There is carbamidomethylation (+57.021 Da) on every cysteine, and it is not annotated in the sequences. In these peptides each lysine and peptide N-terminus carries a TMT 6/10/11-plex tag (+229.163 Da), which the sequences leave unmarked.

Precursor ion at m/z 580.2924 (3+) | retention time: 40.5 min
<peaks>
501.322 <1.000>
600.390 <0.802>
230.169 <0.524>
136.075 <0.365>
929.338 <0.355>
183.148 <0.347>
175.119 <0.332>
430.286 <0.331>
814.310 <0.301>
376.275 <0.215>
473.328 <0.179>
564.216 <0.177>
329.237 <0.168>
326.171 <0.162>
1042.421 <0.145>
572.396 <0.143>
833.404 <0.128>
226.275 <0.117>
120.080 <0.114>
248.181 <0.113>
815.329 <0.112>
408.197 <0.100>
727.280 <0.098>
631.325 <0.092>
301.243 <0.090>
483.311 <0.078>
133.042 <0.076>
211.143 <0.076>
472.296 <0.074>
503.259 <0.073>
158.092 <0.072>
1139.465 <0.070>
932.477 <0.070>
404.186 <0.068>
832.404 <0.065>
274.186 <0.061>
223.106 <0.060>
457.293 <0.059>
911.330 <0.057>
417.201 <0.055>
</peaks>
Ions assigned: C(cam) immonium 133.04, Y immonium 136.08, y1-NH3 158.09, y1 175.12, internal PL-CO 183.15, internal PL 211.14, intact tag 230.17, a1 301.24, internal PLD 326.17, b1 329.24, y3 404.19, b2 430.29, a3 473.33, b3-H2O 483.31, b3 501.32, y4 564.22, a4 572.40, b4 600.39, y5 727.28, y6 814.31, y7-H2O 911.33, y7 929.34, y8 1042.42, y9 1139.47
Candidate: VTAVPLDSYCNDR
Conf.: 0.99
Mods: only the fixed ones | Intensity explained: 80% | Bonds covered: 11 of 12 | From protein: Chromatin-remodeling ATPase INO80 (INO80, Q9ULG1) | Position in protein: 1017-1029 | Neutral mass: 1737.855 Da | Order not shown by the fragments: N11-D12

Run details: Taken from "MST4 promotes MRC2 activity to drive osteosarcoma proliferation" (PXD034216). The sample was obtained from Homo sapiens. Sample conditions: strain: SaOS-2; material: osteosarcoma cells; tmt mix: MST4 overexpression and empty vector control, three replicates each. Digest: trypsin. MS instrument: Orbitrap Fusion | fragmentation: HCD.